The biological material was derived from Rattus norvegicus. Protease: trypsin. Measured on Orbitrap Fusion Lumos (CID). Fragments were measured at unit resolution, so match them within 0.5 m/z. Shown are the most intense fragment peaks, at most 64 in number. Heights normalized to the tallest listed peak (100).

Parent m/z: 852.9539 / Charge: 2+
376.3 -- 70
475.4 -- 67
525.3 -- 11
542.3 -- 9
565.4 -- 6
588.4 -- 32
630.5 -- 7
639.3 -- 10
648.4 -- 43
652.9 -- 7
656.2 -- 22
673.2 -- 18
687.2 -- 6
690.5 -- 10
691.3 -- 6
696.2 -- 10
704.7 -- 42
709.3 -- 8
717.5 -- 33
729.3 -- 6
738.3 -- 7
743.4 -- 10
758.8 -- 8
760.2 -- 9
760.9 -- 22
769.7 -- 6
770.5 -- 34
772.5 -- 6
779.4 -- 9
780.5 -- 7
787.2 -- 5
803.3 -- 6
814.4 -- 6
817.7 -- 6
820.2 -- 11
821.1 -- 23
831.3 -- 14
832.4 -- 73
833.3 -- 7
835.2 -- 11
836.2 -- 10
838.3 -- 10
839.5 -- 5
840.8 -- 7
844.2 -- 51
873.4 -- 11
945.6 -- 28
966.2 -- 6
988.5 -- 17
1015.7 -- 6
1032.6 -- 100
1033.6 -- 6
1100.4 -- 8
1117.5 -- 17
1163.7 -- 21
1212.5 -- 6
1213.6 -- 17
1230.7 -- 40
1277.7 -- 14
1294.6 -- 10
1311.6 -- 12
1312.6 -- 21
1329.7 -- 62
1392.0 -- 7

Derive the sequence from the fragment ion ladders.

A precursor at m/z 852.9539 with charge 2+ means a neutral mass of 1703.893 Da.

y ladder, read from the C-terminal end, beginning with water plus a proton (19.018):
y1 376.3: +357.3 = K(+229.16)
y2 475.4: +99.1 = V
y3 588.4: +113.0 = L/I
y4 717.5: +129.1 = E
y5 832.4: +114.9 = D
y6 945.6: +113.2 = L/I
y7 1032.6: +87.0 = S
y8 1163.7: +131.1 = M
y9 1277.7: +114.0 = N
From the last y ion to the whole peptide (MH+): 427.2 = a stretch that the mass alone does not identify

b series from the N-terminal end, starting value H+ (1.007):
b 542.3: +541.3 = a stretch that the mass alone does not identify
b 673.2: +130.9 = M
b 760.2: +87.0 = S
b 873.4: +113.2 = L/I
b 988.5: +115.1 = D
b 1117.5: +129.0 = E
b 1230.7: +113.2 = L/I
b 1329.7: +99.0 = V
Subtract the last b ion from the whole peptide (MH+, less water): 357.2 = K(+229.16)

Sequence with mass gaps: {427.2}NMSLDELVK[TMT6plex]. Mass does not tell L from I, so L stands for either.

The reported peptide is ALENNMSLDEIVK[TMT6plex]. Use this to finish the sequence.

427.2: ALEN, 427.207 by calculation
Peptide mass: 1703.897 Da (calculated).

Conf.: 99%
Ions assigned: 376.3 = y1, 475.4 = y2, 525.3 = b5-NH3, 542.3 = b5, 588.4 = y3, 630.5 = y9-H2O++, 656.2 = b6-NH3, 673.2 = b6, 717.5 = y4, 743.4 = b7-NH3, 760.2 = b7, 760.9 = y11++, 817.7 = y12++, 832.4 = y5, 833.3 = y5 isotope, 844.2 = prec-H2O++, 873.4 = b8, 945.6 = y6, 988.5 = b9, 1015.7 = y7-NH3, 1032.6 = y7, 1033.6 = y7 isotope, 1100.4 = b10-NH3, 1117.5 = b10, 1163.7 = y8, 1212.5 = b11-H2O, 1213.6 = b11-NH3, 1230.7 = b11, 1277.7 = y9, 1311.6 = b12-H2O, 1312.6 = b12-NH3, 1329.7 = b12